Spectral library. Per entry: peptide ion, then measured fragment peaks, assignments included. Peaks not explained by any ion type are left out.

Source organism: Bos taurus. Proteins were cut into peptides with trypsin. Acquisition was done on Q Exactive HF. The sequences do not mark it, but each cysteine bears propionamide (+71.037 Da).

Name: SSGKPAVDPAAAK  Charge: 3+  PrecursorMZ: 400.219
84.081 50 imm. K-NH3
88.039 6 imm. D
129.102 100 y1-H2O
130.087 15 y1-NH3
147.077 43 a2
147.113 26 y1
175.071 27 b2
218.151 15 y2
229.142 37 y5++
240.135 21 internal-PAA
268.165 7 internal-PAV
283.177 6 internal-GKP
286.657 5 y6++
289.189 16 y3
311.172 13 internal-PAAA
355.164 5 internal-DPAA
360.226 17 y4
363.195 4 y8-NH3++
383.195 26 internal-PAVD
420.236 20 y9++
457.278 70 y5
528.279 19 b6
572.305 14 y6
671.369 9 y7
742.396 9 y8
839.460 28 y9
Certainty: 0.99

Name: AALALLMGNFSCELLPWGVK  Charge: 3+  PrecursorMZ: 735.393
157.133 8 internal-AL-CO
159.091 9 imm. W
183.149 8 internal-LP-CO
185.128 13 internal-AL
199.180 18 internal-LL-CO
211.143 13 internal-LP
227.174 13 internal-LL
235.107 9 internal-FS
256.166 30 b3
298.211 8 internal-LAL
299.207 6 a4
303.202 13 y3
327.202 29 b4
341.157 9 internal-PWG
412.291 11 a5
440.225 11 internal-PWGV
440.285 21 b5
489.275 6 y4
504.209 5 internal-SCEL
553.370 10 b6
558.292 8 y9++
586.334 100 y5
699.422 33 y6
812.503 19 y7
923.518 5 y8-H2O
941.541 15 y8
1115.605 21 y9
1202.614 16 y10
Certainty: 0.99

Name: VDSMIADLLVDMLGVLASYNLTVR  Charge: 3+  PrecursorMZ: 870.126
185.129 7 internal-IA
185.164 6 internal-LV-CO
213.158 5 internal-LV
215.102 13 b2
219.078 5 internal-SM
247.074 6 internal-DM
270.182 5 internal-LGV
274.187 8 y2
284.124 5 b3-H2O
300.154 7 internal-IAD
302.134 13 b3
328.186 6 internal-LVD
334.105 5 internal-DSM
375.232 12 y3
415.166 6 b4-H2O
433.170 6 b4
447.186 10 internal-DSMI
488.321 7 y4
546.256 10 b5
602.358 19 y5
732.324 9 b7
765.424 31 y6
827.407 5 b8-H2O
845.405 14 b8
852.454 77 y7
923.491 100 y8
958.485 17 b9
1036.577 60 y9
1057.565 6 b10
1135.634 9 y10
1172.578 19 b11
1192.664 38 y11
1305.742 7 y12
Certainty: 0.99

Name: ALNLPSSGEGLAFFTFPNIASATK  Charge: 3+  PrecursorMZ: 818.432
185.128 19 b2
200.139 11 internal-LN-CO
212.103 15 internal-PN
228.134 17 internal-LN
242.149 7 internal-GLA
271.177 6 a3
299.171 78 b3
384.259 17 a4
401.226 18 y8++
406.229 20 y4
412.254 12 b4
474.758 9 y9++
477.266 13 y5
590.347 9 y6
704.388 7 y7
801.448 100 y8
926.456 14 b10
948.516 39 y9
1022.506 10 b11-NH3
1039.538 12 b11
1049.565 41 y10
1110.574 21 b12
1196.618 25 y11
1257.635 9 b13
1343.690 12 y12
Certainty: 0.99